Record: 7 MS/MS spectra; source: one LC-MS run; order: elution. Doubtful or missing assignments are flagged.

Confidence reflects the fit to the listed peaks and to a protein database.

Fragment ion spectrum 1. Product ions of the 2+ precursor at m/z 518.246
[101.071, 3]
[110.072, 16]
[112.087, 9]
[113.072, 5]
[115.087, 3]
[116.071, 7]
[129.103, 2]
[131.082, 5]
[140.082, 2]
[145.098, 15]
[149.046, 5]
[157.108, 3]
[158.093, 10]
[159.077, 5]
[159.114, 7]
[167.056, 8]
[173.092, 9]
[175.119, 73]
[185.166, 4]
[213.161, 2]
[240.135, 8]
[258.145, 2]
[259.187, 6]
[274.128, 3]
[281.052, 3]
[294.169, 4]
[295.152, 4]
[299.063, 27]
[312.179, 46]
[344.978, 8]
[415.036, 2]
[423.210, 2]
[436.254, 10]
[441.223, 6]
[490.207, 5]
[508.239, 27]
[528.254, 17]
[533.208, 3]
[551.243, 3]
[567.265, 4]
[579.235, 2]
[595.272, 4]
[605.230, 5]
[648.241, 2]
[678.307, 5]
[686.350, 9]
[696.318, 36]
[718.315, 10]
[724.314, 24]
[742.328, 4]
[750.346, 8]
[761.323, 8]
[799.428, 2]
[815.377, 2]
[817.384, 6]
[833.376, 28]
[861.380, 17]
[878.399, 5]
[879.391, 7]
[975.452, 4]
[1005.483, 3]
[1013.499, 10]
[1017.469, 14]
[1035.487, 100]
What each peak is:
- y1+ +R, 175.119
- y2+ +H, 312.179
- y3+ +E, 441.223
- y4+ +S, 528.254
- b2+ +AS, 159.077
- b3+ +V, 258.145
- b5+ +ID(na), 508.239
- b6+ +S, 595.272
- b7+ +E, 724.314
- b8+ +H, 861.380
- y1-H2O+, 157.108
- y1-NH3+, 158.093
- y2-H2O+, 294.169
- y2-NH3+, 295.152
- y3-H2O+, 423.210
- y5-NH3+, 648.241
- y6-NH3+, 761.323
- b3-H2O+, 240.135
- a2+, 131.082
- a7+, 696.318
- a8+, 833.376
- precursor+, 1035.487
- H immonium, 110.072
- R-NH3 immonium, 112.087
ID: ASVIDSEHR, carrying a sodium ion in place of a proton (+21.982 Da) at an undetermined site (0.90)
Precursor neutral mass: 1034.477 Da

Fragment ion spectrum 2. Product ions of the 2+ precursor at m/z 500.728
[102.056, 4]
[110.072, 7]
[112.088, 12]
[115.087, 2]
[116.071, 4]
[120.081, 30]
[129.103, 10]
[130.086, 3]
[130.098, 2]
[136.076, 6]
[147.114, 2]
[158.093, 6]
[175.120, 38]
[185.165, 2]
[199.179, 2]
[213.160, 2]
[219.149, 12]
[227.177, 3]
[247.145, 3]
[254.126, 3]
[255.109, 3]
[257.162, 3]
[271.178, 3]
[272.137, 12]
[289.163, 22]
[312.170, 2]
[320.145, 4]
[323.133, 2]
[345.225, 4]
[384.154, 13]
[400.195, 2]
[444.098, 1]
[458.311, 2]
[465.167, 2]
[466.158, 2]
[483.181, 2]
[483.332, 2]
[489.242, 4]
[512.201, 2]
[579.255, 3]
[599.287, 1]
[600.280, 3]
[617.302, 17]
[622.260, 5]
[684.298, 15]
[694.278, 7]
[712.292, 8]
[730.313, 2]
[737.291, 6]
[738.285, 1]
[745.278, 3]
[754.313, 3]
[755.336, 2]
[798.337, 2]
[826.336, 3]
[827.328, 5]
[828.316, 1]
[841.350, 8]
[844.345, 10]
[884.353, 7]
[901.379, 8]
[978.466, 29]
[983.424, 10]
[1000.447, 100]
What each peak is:
- y1+ +R, 175.120
- y2+ +N, 289.163
- y4+ +AE, 489.242
- y5+ +Q, 617.302
- y6+ +D(na), 754.313
- y7+ +F, 901.379
- b2+ +VF, 247.145
- b3+ +D(na), 384.154
- b6+ +QAE, 712.292
- b7+ +N, 826.336
- y1-NH3+, 158.093
- y2-NH3+, 272.137
- y3-H2O+, 400.195
- y5-H2O+, 599.287
- y5-NH3+, 600.280
- y6-NH3+, 737.291
- y7-NH3+, 884.353
- b6-H2O+, 694.278
- a2+, 219.149
- a6+, 684.298
- a7+, 798.337
- precursor+, 1000.447
- internal D(na)QAE, 466.158
- E immonium, 102.056
- R-NH3 immonium, 112.088
- F immonium, 120.081
ID: VFDQAENR and a sodium ion in place of a proton (+21.982 Da), position not fixed by the fragments (0.90)
Precursor neutral mass: 999.441 Da

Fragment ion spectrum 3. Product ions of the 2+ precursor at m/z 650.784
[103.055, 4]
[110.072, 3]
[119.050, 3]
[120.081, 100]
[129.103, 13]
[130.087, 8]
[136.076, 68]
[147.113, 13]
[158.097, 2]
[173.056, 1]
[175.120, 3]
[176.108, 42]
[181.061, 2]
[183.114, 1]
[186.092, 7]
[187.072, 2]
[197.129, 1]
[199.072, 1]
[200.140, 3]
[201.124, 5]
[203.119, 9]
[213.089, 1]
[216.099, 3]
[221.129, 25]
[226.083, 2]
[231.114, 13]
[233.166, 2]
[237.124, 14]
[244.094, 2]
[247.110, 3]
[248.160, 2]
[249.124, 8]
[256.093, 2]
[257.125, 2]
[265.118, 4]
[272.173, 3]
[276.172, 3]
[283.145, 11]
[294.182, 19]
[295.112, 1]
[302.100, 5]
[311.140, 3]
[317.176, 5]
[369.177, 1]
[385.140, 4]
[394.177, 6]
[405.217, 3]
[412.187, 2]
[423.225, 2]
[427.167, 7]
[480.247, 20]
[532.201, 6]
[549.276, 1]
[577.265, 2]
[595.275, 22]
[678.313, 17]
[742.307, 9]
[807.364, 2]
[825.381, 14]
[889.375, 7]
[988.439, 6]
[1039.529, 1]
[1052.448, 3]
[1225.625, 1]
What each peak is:
- y1+ +K, 147.113
- y2+ +F, 294.182
- y3+ +E, 423.225
- y4+ +G, 480.247
- y5+ +N(deam), 595.275
- y6+ +M(ox), 742.307
- y7+ +F, 889.375
- y8+ +Y, 1052.448
- b2+ +FT, 249.124
- b3+ +Y, 412.187
- y1-H2O+, 129.103
- y1-NH3+, 130.087
- y2-H2O+, 276.172
- y3-H2O+, 405.217
- y5-H2O+, 577.265
- y6-CH4SO+, 678.313
- y7-CH4SO+, 825.381
- y8-CH4SO+, 988.439
- b2-H2O+, 231.114
- b3-H2O+, 394.177
- a2+, 221.129
- internal N(deam)G, 173.056
- internal GE, 187.072
- internal TY-CO, 237.124
- internal TY-H2O, 247.110
- internal TY, 265.118
- internal YF-CO, 283.145
- internal FM(ox), 295.112
- internal N(deam)GE, 302.100
- internal YF, 311.140
- F immonium, 120.081
- Y immonium, 136.076
ID: FTYFM(ox)N(deam)GEFK (0.99)
Calculated monoisotopic mass: 1299.5482 Da | Bond coverage: 8 of 9 | Precursor neutral mass: 1299.553 Da

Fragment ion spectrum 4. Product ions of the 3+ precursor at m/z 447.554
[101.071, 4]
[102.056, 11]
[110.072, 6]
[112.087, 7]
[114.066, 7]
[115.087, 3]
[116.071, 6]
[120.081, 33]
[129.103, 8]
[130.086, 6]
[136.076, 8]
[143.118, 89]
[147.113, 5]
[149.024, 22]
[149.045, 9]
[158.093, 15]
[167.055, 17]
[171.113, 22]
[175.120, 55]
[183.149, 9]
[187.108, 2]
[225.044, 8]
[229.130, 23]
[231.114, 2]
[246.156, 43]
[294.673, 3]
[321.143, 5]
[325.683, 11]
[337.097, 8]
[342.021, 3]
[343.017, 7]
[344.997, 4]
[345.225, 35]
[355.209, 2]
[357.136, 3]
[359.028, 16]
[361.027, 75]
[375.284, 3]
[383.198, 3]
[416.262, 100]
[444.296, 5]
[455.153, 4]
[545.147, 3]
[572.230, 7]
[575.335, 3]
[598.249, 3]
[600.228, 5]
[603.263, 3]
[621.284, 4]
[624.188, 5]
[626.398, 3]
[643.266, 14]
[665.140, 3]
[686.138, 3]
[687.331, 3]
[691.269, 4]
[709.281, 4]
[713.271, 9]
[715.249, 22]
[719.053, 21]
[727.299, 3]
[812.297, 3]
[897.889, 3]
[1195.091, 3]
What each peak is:
- y1+ +R, 175.120
- y2+ +A, 246.156
- y3+ +V, 345.225
- y4+ +A, 416.262
- y6+ +PI, 626.398
- y7++ +D(al), 383.198
- b2+ +GL, 171.113
- b6+, 715.249
- b7+ +P, 812.297
- y1-NH3+, 158.093
- y2-NH3+, 229.130
- a2+, 143.118
- internal EFED(al), 545.147
- E immonium, 102.056
- R-NH3 immonium, 112.087
- F immonium, 120.081
ID: GLEFEDPIAVAR and an aluminium ion in place of three protons (+23.958 Da), position not fixed by the fragments (0.90)
Precursor neutral mass: 1339.640 Da

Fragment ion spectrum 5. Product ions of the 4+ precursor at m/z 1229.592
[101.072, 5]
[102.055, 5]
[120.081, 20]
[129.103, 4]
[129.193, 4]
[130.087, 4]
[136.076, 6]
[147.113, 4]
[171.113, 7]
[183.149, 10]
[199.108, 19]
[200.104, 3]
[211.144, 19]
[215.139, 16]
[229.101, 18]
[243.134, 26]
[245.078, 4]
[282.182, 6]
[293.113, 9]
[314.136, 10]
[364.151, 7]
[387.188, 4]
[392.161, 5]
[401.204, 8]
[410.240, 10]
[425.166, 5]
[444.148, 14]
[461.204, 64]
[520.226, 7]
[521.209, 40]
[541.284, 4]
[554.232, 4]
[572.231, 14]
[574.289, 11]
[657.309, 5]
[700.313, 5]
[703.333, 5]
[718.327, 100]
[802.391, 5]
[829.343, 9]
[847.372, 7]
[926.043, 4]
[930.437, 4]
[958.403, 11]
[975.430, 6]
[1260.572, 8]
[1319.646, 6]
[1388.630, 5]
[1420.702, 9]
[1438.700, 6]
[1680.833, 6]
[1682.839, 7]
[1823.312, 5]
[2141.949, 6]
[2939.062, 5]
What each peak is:
- b4+, 461.204
- E immonium, 102.055
- F immonium, 120.081
- Y immonium, 136.076
ID: TDMIYESLDSFIHFVLFDYYFLLKKFDSGMVENN(deam)LNYEPR at M+1 (0.15); alternatively TDMIYESLDSFIHFVLFDYYFLLKKFDSGMVEN(deam)NLNYEPR at M+1 (0.15); alternatively IEFPLWAHNASATIEPTFDIPMYEPLAQVDEQGNIQEPTDEEK at M+2 (0.15); alternatively TDMIYESLDSFIHFVLFDYYFLLKKFDSGMVENNLN(deam)YEPR at M+1 (0.15); alternatively other (0.40)
Precursor neutral mass: 4914.339 Da (M+1 peak)

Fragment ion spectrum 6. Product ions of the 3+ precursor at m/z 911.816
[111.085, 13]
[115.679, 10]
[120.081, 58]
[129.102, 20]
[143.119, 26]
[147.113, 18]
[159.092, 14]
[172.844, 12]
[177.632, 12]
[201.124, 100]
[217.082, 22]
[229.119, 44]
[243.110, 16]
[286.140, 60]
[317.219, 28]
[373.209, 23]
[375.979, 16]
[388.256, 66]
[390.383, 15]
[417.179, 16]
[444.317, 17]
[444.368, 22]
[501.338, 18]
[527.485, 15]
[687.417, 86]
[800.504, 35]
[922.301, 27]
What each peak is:
- y1+ +K, 147.113
- y3+ +GL, 317.219
- y4+ +A, 388.256
- y5+ +I, 501.338
- y6+ +W, 687.417
- y7+ +L, 800.504
- b2+ +DI, 229.119
- b3+ +G, 286.140
- y1-H2O+, 129.102
- a2+, 201.124
- internal TD, 217.082
- internal NQ, 243.110
- F immonium, 120.081
- W immonium, 159.092
ID: DIGLSSNQIIGITDADDGFLWIAGLK at M+1 (0.90)
Calculated monoisotopic mass: 2731.4069 Da | Bond coverage: 8 of 25 | Precursor neutral mass: 2732.426 Da (M+1 peak)

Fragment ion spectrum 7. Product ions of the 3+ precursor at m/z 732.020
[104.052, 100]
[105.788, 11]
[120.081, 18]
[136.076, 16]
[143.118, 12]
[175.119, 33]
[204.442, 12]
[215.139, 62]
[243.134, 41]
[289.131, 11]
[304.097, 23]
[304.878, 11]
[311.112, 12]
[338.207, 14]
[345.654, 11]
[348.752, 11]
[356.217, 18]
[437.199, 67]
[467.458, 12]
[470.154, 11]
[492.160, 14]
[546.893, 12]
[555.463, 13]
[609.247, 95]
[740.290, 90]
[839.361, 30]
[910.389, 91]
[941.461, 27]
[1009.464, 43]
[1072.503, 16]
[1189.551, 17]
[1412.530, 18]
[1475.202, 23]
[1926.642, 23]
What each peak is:
- y1+ +R, 175.119
- y3+ +MM, 437.199
- y5+ +GD, 609.247
- y6+ +M, 740.290
- y7+ +V, 839.361
- y8+ +A, 910.389
- y9+ +V, 1009.464
- b2+ +EI, 243.134
- b3+ +I, 356.217
- b9+, 941.461
- b10+ +M, 1072.503
- y2-NH3+, 289.131
- b3-H2O+, 338.207
- a2+, 215.139
- internal MGD, 304.097
- M immonium, 104.052
ID: EIIVNN(deam)GAEMIVAVMGDMMR (0.75); alternatively EIIVN(deam)NGAEMIVAVMGDMMR (0.15)
Precursor neutral mass: 2193.038 Da

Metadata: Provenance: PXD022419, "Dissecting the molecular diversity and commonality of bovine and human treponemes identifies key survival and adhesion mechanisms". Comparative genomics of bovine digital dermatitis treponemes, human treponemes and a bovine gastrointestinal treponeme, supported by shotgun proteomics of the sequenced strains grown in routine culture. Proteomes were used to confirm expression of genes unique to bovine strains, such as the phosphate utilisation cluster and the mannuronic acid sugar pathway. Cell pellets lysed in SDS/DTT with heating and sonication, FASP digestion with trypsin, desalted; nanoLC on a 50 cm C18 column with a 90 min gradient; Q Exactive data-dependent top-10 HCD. Experimental condition: material: cell pellet. The enzyme used for digestion was trypsin. The mass spectrometer used for acquisition was Q Exactive.